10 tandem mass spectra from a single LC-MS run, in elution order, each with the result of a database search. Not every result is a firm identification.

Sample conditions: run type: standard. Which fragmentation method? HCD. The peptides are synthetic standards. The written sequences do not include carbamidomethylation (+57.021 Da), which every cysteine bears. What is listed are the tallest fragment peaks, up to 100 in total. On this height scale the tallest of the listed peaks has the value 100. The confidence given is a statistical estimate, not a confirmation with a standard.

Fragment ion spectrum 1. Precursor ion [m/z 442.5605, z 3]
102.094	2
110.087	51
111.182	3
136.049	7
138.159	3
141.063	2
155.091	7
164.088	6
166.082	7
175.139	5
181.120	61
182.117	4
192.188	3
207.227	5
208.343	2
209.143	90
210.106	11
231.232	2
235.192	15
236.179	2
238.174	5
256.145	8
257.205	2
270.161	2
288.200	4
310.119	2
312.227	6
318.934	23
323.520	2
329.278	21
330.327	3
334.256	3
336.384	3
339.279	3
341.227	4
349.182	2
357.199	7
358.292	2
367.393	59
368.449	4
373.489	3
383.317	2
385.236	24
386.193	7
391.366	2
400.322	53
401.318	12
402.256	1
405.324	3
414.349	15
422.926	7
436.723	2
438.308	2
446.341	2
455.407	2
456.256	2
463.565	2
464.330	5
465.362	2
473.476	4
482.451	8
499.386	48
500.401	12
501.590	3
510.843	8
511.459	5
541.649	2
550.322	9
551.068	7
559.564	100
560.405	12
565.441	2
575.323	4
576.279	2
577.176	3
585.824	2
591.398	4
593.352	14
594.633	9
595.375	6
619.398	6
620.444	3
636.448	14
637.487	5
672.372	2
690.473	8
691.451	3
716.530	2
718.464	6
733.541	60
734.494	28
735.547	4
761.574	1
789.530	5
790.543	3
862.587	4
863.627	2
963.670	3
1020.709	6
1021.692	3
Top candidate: HAPGTEPHVAPGR
Confidence: uncertain, 60%
Competing matches: something unlisted [uncertain, 40%]
Ion assignments: [(576.279, "b12²⁺")]

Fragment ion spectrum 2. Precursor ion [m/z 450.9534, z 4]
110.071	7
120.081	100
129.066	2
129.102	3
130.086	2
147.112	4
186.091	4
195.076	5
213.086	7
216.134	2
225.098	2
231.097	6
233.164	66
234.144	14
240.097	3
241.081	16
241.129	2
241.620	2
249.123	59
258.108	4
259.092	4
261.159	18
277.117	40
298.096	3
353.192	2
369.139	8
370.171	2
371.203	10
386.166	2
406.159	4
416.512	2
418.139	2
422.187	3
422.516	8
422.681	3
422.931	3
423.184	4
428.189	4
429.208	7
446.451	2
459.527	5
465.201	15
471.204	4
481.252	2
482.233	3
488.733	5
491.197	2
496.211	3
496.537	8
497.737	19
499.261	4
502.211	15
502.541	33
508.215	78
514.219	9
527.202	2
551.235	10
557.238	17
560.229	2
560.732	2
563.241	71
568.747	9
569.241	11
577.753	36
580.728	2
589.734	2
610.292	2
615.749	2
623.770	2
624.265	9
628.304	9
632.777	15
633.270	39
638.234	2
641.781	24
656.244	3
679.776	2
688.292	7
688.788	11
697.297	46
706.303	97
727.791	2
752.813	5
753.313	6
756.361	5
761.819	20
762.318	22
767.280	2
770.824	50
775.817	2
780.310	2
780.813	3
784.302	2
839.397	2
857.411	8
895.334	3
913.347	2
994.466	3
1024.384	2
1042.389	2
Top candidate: IFEEQCHTQEQHSK
Confidence: secure, 99%
Chemical formula: C75H113N23O27S; Calculated monoisotopic mass: 1799.7897 Da; Backbone bonds with an ion: 13 of 13; Stretches of unproven order: none
Ion assignments: [(110.071, "imm H"), (120.081, "imm F"), (129.102, "y1-H2O"), (130.086, "y1-NH3"), (147.112, "y1"), (216.134, "y2-H2O"), (225.098, "int. HS"), (231.097, "int. EE-CO"), (233.164, "a2"), (234.144, "y2"), (240.097, "int. EQ-H2O"), (241.081, "int. EE-H2O"), (241.129, "y4-H2O²⁺"), (241.620, "y4-NH3²⁺"), (249.123, "int. FE-CO"), (258.108, "int. EQ"), (259.092, "int. EE"), (261.159, "b2"), (277.117, "int. FE"), (298.096, "int. CH"), (353.192, "y3-H2O"), (370.171, "y6-NH3²⁺"), (371.203, "y3"), (386.166, "int. QEQ"), (406.159, "int. FEE"), (418.139, "int. EQC"), (422.681, "y13⁴⁺"), (422.931, "y13⁴⁺ M+1"), (423.184, "y13⁴⁺ M+2"), (428.189, "y10³⁺"), (429.208, "y7²⁺"), (446.451, "precursor-H2O⁴⁺"), (471.204, "y11³⁺"), (481.252, "y4-H2O"), (482.233, "y4-NH3"), (488.733, "y8-H2O²⁺"), (496.211, "int. HTQE"), (497.737, "y8²⁺"), (499.261, "y4"), (514.219, "y12³⁺"), (527.202, "int. QCHT"), (563.241, "y13³⁺"), (568.747, "y9-H2O²⁺"), (569.241, "y9-NH3²⁺"), (577.753, "y9²⁺"), (610.292, "y5-H2O"), (628.304, "y5"), (632.777, "y10-H2O²⁺"), (633.270, "y10-NH3²⁺"), (641.781, "y10²⁺"), (697.297, "y11-H2O²⁺"), (706.303, "y11²⁺"), (756.361, "y6"), (761.819, "y12-H2O²⁺"), (762.318, "y12-H2O²⁺ M+1"), (770.824, "y12²⁺"), (775.817, "b12-NH3²⁺"), (839.397, "y7-H2O"), (857.411, "y7"), (994.466, "y8")]

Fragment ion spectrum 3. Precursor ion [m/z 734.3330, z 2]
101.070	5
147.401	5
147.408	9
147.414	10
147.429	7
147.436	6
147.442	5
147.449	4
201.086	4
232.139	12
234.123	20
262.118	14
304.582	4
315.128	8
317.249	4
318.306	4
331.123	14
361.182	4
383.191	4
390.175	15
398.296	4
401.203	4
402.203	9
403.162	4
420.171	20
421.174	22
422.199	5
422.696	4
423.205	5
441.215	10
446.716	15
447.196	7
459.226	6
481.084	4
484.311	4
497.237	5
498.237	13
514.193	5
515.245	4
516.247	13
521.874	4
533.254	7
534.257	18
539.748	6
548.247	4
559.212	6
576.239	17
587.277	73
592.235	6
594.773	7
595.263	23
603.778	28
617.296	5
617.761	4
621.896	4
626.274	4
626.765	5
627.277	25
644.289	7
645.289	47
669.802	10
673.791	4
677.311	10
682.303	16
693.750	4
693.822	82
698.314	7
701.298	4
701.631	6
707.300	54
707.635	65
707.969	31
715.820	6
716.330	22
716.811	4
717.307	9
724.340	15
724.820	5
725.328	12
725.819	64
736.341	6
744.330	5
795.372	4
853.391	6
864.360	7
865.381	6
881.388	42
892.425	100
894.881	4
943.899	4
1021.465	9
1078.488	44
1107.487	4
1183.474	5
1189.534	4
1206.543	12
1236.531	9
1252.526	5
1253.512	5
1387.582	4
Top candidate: NFQGEPAHPEEGR
Confidence: secure, 99%
Chemical formula: C62H90N20O22; Calculated monoisotopic mass: 1466.6539 Da; Backbone bonds with an ion: 10 of 12; Stretches of unproven order: P9-E10, G12-R13
Ion assignments: [(101.070, "imm Q"), (232.139, "y2"), (234.123, "a2"), (262.118, "b2"), (315.128, "int. QGE"), (361.182, "y3"), (390.175, "b3"), (446.716, "y8²⁺"), (447.196, "b4"), (539.748, "y10²⁺"), (548.247, "a5"), (559.212, "b5-NH3"), (576.239, "b5"), (587.277, "y5"), (594.773, "y11-H2O²⁺"), (595.263, "y11-NH3²⁺"), (603.778, "y11²⁺"), (677.311, "y12²⁺"), (716.330, "a7"), (724.340, "y6"), (725.328, "precursor-H2O²⁺"), (725.819, "precursor-NH3²⁺"), (744.330, "b7"), (795.372, "y7"), (853.391, "a8"), (864.360, "b8-NH3"), (881.388, "b8"), (892.425, "y8"), (1021.465, "y9"), (1078.488, "y10"), (1107.487, "b10"), (1206.543, "y11"), (1236.531, "b11")]

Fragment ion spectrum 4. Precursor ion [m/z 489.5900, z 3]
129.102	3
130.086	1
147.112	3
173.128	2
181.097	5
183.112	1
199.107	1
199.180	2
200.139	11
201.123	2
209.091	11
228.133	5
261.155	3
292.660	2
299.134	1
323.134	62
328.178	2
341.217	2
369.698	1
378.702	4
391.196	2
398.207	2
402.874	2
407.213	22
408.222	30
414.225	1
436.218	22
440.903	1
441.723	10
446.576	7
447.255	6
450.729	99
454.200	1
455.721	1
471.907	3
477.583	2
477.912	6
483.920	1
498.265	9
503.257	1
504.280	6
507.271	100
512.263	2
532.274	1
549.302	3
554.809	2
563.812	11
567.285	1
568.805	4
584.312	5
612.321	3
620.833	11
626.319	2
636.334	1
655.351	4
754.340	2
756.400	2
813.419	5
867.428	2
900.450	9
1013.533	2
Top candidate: EPNLLSGTAHSVNK
Confidence: secure, 99%
Chemical formula: C62H103N19O22; Calculated monoisotopic mass: 1465.7525 Da; Backbone bonds with an ion: 12 of 13; Stretches of unproven order: S11-V12
Ion assignments: [(129.102, "y1-H2O"), (130.086, "y1-NH3"), (147.112, "y1"), (173.128, "int. LS-CO"), (183.112, "int. LS-H2O"), (199.107, "a2"), (200.139, "int. NL-CO"), (201.123, "int. LS"), (209.091, "b2-H2O"), (228.133, "int. NL"), (261.155, "y2"), (292.660, "y5²⁺"), (323.134, "b3-H2O"), (328.178, "y6²⁺"), (341.217, "int. NLL"), (369.698, "y7-H2O²⁺"), (378.702, "y7²⁺"), (398.207, "y8-H2O²⁺"), (407.213, "y8²⁺"), (414.225, "y12³⁺"), (436.218, "b4-H2O"), (441.723, "y9-H2O²⁺"), (446.576, "y13³⁺"), (447.255, "y4"), (450.729, "y9²⁺"), (498.265, "y10-H2O²⁺"), (507.271, "y10²⁺"), (549.302, "b5-H2O"), (554.809, "y11-H2O²⁺"), (563.812, "y11²⁺"), (567.285, "y5-NH3"), (584.312, "y5"), (612.321, "y12-NH3²⁺"), (620.833, "y12²⁺"), (636.334, "b6-H2O"), (655.351, "y6"), (756.400, "y7"), (813.419, "y8"), (900.450, "y9"), (1013.533, "y10")]

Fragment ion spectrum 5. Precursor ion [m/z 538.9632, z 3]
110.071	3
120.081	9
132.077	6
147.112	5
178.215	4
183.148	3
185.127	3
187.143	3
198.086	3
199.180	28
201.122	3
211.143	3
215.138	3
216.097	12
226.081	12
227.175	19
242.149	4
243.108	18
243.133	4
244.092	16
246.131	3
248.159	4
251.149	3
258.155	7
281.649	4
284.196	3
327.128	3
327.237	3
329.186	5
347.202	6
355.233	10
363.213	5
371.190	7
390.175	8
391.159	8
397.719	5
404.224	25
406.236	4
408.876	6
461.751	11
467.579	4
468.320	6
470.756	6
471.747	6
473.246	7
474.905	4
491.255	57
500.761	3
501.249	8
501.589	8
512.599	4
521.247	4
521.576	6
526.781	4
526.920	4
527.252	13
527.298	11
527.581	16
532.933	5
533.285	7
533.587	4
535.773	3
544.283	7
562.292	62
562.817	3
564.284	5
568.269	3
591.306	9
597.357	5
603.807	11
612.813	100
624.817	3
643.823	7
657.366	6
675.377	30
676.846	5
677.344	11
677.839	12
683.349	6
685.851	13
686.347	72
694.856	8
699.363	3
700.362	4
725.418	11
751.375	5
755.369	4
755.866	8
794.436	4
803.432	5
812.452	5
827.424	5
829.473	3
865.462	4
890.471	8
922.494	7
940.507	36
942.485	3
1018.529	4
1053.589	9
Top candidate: LLGALEQSQLASGATR
Confidence: secure, 99%
Chemical formula: C68H119N21O24; Calculated monoisotopic mass: 1613.8737 Da; Backbone bonds with an ion: 12 of 15; Stretches of unproven order: A14-R16
Ion assignments: [(185.127, "int. AL"), (198.086, "int. QS-H2O"), (199.180, "a2"), (215.138, "int. LE-CO"), (216.097, "int. QS"), (227.175, "b2"), (242.149, "int. QL"), (243.133, "int. LE"), (246.131, "y5²⁺"), (258.155, "y2-H2O"), (281.649, "y6²⁺"), (284.196, "b3"), (327.237, "a4"), (329.186, "y7-H2O²⁺"), (347.202, "y3"), (355.233, "b4"), (371.190, "int. LEQ"), (404.224, "y4"), (468.320, "b5"), (473.246, "y5-H2O"), (491.255, "y5"), (500.761, "y10-H2O²⁺"), (501.249, "y10-NH3²⁺"), (533.285, "precursor-NH3³⁺"), (544.283, "y6-H2O"), (562.292, "y6"), (597.357, "b6"), (657.366, "y7-H2O"), (675.377, "y7"), (685.851, "y14-H2O²⁺"), (686.347, "y14-NH3²⁺"), (694.856, "y14²⁺"), (725.418, "b7"), (794.436, "b8-H2O"), (803.432, "y8"), (812.452, "b8"), (890.471, "y9"), (922.494, "b9-H2O"), (940.507, "b9"), (1018.529, "y10"), (1053.589, "b10")]

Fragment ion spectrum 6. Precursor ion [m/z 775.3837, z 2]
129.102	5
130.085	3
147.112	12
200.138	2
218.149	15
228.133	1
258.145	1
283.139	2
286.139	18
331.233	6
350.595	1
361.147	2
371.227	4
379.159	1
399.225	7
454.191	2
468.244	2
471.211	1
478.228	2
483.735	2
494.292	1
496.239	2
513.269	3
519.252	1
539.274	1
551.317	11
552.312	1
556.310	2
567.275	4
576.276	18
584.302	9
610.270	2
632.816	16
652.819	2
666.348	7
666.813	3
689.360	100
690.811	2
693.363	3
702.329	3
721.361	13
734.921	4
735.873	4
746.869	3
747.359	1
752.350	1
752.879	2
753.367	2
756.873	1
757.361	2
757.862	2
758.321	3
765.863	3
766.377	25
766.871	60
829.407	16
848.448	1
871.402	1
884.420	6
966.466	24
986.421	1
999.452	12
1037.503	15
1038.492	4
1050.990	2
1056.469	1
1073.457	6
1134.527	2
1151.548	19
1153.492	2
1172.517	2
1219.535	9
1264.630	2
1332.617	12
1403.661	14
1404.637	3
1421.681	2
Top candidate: GDLLNAHYDGYLAK
Confidence: secure, 99%
Chemical formula: C70H104N18O22; Calculated monoisotopic mass: 1548.7573 Da; Backbone bonds with an ion: 13 of 13; Stretches of unproven order: none
Ion assignments: [(129.102, "y1-H2O"), (130.085, "y1-NH3"), (147.112, "y1"), (200.138, "y2-H2O"), (218.149, "y2"), (228.133, "int. LN"), (258.145, "a3"), (286.139, "b3"), (331.233, "y3"), (371.227, "a4"), (399.225, "b4"), (483.735, "y8²⁺"), (494.292, "y4"), (496.239, "b5-NH3"), (513.269, "b5"), (519.252, "y9²⁺"), (551.317, "y5"), (556.310, "a6"), (567.275, "b6-NH3"), (576.276, "y10²⁺"), (584.302, "b6"), (610.270, "b11²⁺"), (632.816, "y11²⁺"), (666.348, "y6"), (666.813, "b12²⁺"), (689.360, "y12²⁺"), (693.363, "a7"), (702.329, "b13²⁺"), (721.361, "b7"), (746.869, "y13²⁺"), (766.377, "precursor-H2O²⁺"), (766.871, "precursor-NH3²⁺"), (829.407, "y7"), (884.420, "b8"), (966.466, "y8"), (999.452, "b9"), (1037.503, "y9"), (1056.469, "b10"), (1134.527, "y10-NH3"), (1151.548, "y10"), (1219.535, "b11"), (1264.630, "y11"), (1332.617, "b12"), (1403.661, "b13")]

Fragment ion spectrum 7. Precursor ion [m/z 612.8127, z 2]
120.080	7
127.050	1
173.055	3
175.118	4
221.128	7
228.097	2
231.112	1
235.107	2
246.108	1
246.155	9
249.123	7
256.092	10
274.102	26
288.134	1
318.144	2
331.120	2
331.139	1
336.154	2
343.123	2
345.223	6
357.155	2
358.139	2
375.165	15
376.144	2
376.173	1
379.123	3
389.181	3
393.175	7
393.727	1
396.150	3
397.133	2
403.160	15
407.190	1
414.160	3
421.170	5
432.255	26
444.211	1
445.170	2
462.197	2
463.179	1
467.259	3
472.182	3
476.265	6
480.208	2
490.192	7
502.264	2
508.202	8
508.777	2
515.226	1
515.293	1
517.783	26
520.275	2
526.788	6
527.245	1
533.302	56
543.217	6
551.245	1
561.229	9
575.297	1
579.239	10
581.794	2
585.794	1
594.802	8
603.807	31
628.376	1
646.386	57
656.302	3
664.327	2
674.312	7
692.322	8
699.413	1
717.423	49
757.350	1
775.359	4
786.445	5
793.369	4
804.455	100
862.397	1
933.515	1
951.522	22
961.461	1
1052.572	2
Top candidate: GDTFSALTSVAR
Confidence: secure, 99%
Chemical formula: C52H85N15O19; Calculated monoisotopic mass: 1223.6146 Da; Backbone bonds with an ion: 10 of 11; Stretches of unproven order: G1-D2
Ion assignments: [(120.080, "imm F"), (173.055, "b2"), (175.118, "y1"), (221.128, "int. TF-CO"), (231.112, "int. TF-H2O"), (235.107, "int. FS"), (246.108, "a3"), (246.155, "y2"), (249.123, "int. TF"), (256.092, "b3-H2O"), (274.102, "b3"), (318.144, "int. TFS-H2O"), (336.154, "int. TFS"), (345.223, "y3"), (393.175, "a4"), (393.727, "y8-H2O²⁺"), (403.160, "b4-H2O"), (407.190, "int. TFSA"), (421.170, "b4"), (432.255, "y4"), (467.259, "y9-H2O²⁺"), (476.265, "y9²⁺"), (480.208, "a5"), (490.192, "b5-H2O"), (508.202, "b5"), (515.293, "y5-H2O"), (517.783, "y10-H2O²⁺"), (526.788, "y10²⁺"), (533.302, "y5"), (551.245, "a6"), (561.229, "b6-H2O"), (575.297, "y11-H2O²⁺"), (579.239, "b6"), (603.807, "precursor-H2O²⁺"), (628.376, "y6-H2O"), (646.386, "y6"), (664.327, "a7"), (674.312, "b7-H2O"), (692.322, "b7"), (699.413, "y7-H2O"), (717.423, "y7"), (775.359, "b8-H2O"), (786.445, "y8-H2O"), (793.369, "b8"), (804.455, "y8"), (862.397, "b9-H2O"), (933.515, "y9-H2O"), (951.522, "y9"), (961.461, "b10-H2O"), (1052.572, "y10")]

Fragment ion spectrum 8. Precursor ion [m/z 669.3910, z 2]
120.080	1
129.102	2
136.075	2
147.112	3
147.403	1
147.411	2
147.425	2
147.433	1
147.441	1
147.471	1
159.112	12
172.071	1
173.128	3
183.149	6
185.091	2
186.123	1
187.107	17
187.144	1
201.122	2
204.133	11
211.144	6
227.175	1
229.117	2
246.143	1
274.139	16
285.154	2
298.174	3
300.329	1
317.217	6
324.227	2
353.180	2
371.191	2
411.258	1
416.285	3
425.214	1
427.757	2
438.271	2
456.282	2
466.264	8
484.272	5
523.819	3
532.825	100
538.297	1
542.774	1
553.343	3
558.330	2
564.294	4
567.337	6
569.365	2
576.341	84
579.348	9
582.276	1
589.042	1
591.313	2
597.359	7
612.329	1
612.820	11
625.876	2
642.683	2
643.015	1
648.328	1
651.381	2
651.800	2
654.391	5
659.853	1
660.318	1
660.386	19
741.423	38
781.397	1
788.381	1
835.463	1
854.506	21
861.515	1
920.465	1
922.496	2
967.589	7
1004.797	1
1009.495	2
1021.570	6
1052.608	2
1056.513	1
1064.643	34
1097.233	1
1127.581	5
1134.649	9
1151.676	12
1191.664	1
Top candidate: SVSPLLSTHVLGK
Confidence: secure, 99%
Chemical formula: C60H104N16O18; Calculated monoisotopic mass: 1336.7715 Da; Backbone bonds with an ion: 12 of 12; Stretches of unproven order: none
Ion assignments: [(129.102, "y1-H2O"), (147.112, "y1"), (159.112, "a2"), (173.128, "int. LS-CO"), (183.149, "int. PL-CO"), (185.091, "int. SP"), (186.123, "y2-H2O"), (187.107, "b2"), (201.122, "int. LS"), (204.133, "y2"), (211.144, "int. PL"), (227.175, "int. LL"), (246.143, "a3"), (274.139, "b3"), (298.174, "int. SPL"), (317.217, "y3"), (324.227, "int. PLL"), (353.180, "b4-H2O"), (371.191, "b4"), (411.258, "int. SPLL"), (416.285, "y4"), (425.214, "int. STHV"), (427.757, "y8²⁺"), (456.282, "a5"), (466.264, "b5-H2O"), (484.272, "b5"), (523.819, "y10-H2O²⁺"), (532.825, "y10²⁺"), (553.343, "y5"), (567.337, "y11-H2O²⁺"), (569.365, "a6"), (576.341, "y11²⁺"), (579.348, "b6-H2O"), (597.359, "b6"), (625.876, "y12²⁺"), (654.391, "y6"), (660.386, "precursor-H2O²⁺"), (741.423, "y7"), (854.506, "y8"), (922.496, "b9"), (967.589, "y9"), (1021.570, "b10"), (1064.643, "y10"), (1134.649, "b11"), (1151.676, "y11"), (1191.664, "b12")]

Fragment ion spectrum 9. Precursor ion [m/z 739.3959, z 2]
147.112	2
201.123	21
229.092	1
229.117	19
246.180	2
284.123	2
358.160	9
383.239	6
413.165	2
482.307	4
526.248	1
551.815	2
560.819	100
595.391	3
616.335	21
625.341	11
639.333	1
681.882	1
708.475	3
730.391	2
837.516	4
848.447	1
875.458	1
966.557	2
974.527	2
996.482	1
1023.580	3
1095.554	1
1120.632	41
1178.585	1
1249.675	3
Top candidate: DIEPGEELLVHVK
Confidence: secure, 99%
Chemical formula: C66H108N16O22; Calculated monoisotopic mass: 1476.7824 Da; Backbone bonds with an ion: 12 of 12; Stretches of unproven order: none
Ion assignments: [(147.112, "y1"), (201.123, "a2"), (229.117, "b2"), (246.180, "y2"), (284.123, "int. EPG"), (358.160, "b3"), (383.239, "y3"), (413.165, "int. EPGE"), (482.307, "y4"), (526.248, "int. PGEEL"), (551.815, "y10-H2O²⁺"), (560.819, "y10²⁺"), (595.391, "y5"), (616.335, "y11-H2O²⁺"), (625.341, "y11²⁺"), (639.333, "int. PGEELL"), (681.882, "y12²⁺"), (708.475, "y6"), (730.391, "precursor-H2O²⁺"), (837.516, "y7"), (966.557, "y8"), (996.482, "b9"), (1023.580, "y9"), (1095.554, "b10"), (1120.632, "y10"), (1249.675, "y11")]

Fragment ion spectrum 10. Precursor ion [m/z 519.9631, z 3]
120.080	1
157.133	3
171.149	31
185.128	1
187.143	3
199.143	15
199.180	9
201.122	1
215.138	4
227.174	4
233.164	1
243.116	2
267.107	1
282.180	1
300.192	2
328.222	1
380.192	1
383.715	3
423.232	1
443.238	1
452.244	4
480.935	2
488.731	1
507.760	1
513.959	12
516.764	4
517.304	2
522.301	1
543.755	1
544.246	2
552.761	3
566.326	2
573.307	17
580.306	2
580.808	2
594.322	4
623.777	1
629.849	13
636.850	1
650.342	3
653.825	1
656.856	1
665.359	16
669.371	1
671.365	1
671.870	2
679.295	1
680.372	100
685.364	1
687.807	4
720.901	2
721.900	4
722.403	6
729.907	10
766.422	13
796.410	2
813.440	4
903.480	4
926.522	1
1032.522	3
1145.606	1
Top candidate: VVTLIEHPFVFTR
Confidence: secure, 99%
Chemical formula: C75H116N18O18; Calculated monoisotopic mass: 1556.8715 Da; Backbone bonds with an ion: 10 of 12; Stretches of unproven order: F11-R13
Ion assignments: [(120.080, "imm F"), (171.149, "a2"), (187.143, "int. TL-CO"), (199.143, "b2"), (199.180, "int. LI-CO"), (201.122, "int. VT"), (215.138, "int. TL"), (227.174, "int. LI"), (267.107, "int. EH"), (282.180, "b3-H2O"), (300.192, "b3"), (328.222, "int. TLI"), (380.192, "int. IEH"), (383.715, "y6²⁺"), (423.232, "y3"), (443.238, "y7-H2O²⁺"), (452.244, "y7²⁺"), (507.760, "y8-H2O²⁺"), (513.959, "precursor-H2O³⁺"), (516.764, "y8²⁺"), (522.301, "y4"), (573.307, "y9²⁺"), (629.849, "y10²⁺"), (669.371, "y5"), (671.365, "y11-H2O²⁺"), (671.870, "y11-H2O²⁺ M+1"), (680.372, "y11²⁺"), (720.901, "y12-H2O²⁺"), (729.907, "y12²⁺"), (766.422, "y6"), (903.480, "y7"), (1032.522, "y8"), (1145.606, "y9")]